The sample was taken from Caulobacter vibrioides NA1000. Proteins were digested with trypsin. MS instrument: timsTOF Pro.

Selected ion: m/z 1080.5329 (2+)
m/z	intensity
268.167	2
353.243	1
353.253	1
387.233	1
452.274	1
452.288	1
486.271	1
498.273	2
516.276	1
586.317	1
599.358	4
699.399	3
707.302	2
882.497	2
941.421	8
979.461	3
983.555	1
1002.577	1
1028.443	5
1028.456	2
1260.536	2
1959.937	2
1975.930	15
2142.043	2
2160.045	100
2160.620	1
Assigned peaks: y6 707.30, y8 941.42, y9 1028.44, y11 1260.54, y18 1975.93, b5 452.29, b6 599.36, y18-H2O^2 979.46, b9-H2O 882.50, b10-H2O 983.56, parent 2160.05, int(PVA) 268.17
Potential peptides:
1. ALPVAFTSLTMSPHC[Carbamidomethyl]GDEVK - probable
Calculated mass: 2159.0391 Da
Backbone bonds with an ion: 7 of 19
Species: Caulobacter vibrioides